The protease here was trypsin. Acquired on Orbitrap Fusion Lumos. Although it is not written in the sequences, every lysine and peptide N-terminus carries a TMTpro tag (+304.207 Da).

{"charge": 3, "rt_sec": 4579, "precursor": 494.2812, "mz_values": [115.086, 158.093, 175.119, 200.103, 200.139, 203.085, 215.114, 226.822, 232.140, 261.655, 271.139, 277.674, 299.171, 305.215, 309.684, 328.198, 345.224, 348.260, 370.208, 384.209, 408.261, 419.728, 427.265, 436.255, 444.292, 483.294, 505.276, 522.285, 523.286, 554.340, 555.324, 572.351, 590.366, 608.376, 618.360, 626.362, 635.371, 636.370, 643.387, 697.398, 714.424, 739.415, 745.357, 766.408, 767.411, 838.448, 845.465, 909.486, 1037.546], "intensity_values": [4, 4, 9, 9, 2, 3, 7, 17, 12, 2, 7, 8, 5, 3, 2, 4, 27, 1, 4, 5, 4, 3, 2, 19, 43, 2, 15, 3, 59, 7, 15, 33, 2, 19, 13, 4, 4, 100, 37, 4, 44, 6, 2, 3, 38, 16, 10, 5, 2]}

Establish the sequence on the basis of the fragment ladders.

The precursor at m/z 494.2812, charge 3+, has a neutral mass of 1479.822 Da.

The y ions, taken from the C-terminus, build up from water plus a proton (19.018):
y1 175.119: +156.101 = R
y2 232.140: +57.021 = G
y3 345.224: +113.084 = L/I
y4 444.292: +99.068 = V
y5 572.351: +128.059 = Q
y6 643.387: +71.036 = A
y7 714.424: +71.037 = A
y8 845.465: +131.041 = M
Remaining mass between the last y ion and MH+: 635.36 = a gap of unknown composition

The b series is read from the N-terminus and starts from a proton (1.007):
b1 436.255: +435.248 = M with the terminal +304.21
b2 523.286: +87.031 = S
b3 636.370: +113.084 = L/I
b4 767.411: +131.041 = M
b5 838.448: +71.037 = A
b6 909.486: +71.038 = A
b7 1037.546: +128.060 = Q

MSLMAAQVIGR matches; calculated mass 1479.823 Da. These steps cannot tell L from I.

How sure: 0.99
Identified fragments: 158.093 is y1-17, 175.119 is y1, 200.103 is int(AQ), 203.085 is int(MA), 215.114 is y2-17, 232.140 is y2, 271.139 is int(AAQ), 299.171 is int(AQV), 305.215 is intact tag, 328.198 is y3-17, 345.224 is y3, 370.208 is int(AAQV), 408.261 is a1, 427.265 is y4-17, 436.255 is b1, 444.292 is y4, 505.276 is b2-18, 523.286 is b2, 555.324 is y5-17, 572.351 is y5, 608.376 is a3, 618.360 is b3-18, 626.362 is y6-17, 636.370 is b3, 643.387 is y6, 697.398 is y7-17, 714.424 is y7, 739.415 is a4, 767.411 is b4, 838.448 is b5, 845.465 is y8, 909.486 is b6, 1037.546 is b7